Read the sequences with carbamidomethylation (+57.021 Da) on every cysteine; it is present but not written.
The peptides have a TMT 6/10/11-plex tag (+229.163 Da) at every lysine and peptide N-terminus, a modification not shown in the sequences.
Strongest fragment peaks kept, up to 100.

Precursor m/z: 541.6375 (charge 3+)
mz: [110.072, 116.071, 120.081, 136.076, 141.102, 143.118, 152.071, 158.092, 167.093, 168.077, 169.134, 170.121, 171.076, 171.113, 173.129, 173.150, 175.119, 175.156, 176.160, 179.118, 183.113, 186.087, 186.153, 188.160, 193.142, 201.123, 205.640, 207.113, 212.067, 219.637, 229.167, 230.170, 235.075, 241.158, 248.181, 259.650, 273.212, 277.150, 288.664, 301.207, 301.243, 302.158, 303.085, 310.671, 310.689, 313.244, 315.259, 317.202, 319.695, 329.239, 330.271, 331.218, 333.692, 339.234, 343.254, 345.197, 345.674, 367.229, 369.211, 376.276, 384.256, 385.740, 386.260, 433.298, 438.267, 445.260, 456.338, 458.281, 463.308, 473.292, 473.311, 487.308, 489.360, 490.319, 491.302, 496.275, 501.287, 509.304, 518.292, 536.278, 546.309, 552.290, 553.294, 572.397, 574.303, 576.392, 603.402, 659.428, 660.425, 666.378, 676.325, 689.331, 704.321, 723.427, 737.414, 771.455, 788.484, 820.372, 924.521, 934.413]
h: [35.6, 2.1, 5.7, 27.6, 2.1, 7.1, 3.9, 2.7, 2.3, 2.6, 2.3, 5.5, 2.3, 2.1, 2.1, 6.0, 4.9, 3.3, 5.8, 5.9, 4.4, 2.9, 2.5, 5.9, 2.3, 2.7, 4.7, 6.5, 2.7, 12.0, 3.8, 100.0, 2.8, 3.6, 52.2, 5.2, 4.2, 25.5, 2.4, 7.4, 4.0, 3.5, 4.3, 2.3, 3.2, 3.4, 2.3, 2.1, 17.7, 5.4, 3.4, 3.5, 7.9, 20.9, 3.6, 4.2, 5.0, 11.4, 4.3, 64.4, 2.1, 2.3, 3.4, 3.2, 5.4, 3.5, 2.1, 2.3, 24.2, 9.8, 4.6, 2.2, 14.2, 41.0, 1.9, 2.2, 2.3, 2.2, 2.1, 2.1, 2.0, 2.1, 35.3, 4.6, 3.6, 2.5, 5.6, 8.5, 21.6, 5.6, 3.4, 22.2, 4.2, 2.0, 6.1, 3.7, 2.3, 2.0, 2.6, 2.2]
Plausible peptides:
  AHDIAYSM[Oxidation]IK (confident)
Mods: oxidation on M8; Theoretical neutral mass: 1621.8904 Da; Error: +0.2 ppm; Cleavages seen: 8 of 9; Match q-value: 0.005; From protein: Replication factor C subunit 4 (rfc4, Q8WSL8); Species: Plasmodium falciparum; Neutral mass: 1621.891 Da
Fragment assignments: cleaved tag at 230.17; y1 at 376.28; immonium H at 110.07; b3 at 553.29; immonium Y at 136.08; b3++ at 277.15; y2 at 489.36; b2++ at 219.64; y4-CH4SO at 659.43; b4++ at 333.69; b1 at 301.21; b5 at 737.41; b4 at 666.38; b2 at 438.27; y3-CH4SO at 572.40; b5++ at 369.21; a1 at 273.21; y4 at 723.43

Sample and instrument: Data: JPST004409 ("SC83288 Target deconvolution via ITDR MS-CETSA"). Biological source: Plasmodium falciparum. Conditions of this sample: run type: fraction series; material: live cells; treatment: SC83288 dose series and vehicle (DMSO); thermal challenge temperature: 37 °C; TMT channels: 10-point SC83288 concentration range and DMSO; fraction: 8. The digest was prepared with trypsin. Acquisition details: instrument Q Exactive, fragmentation HCD.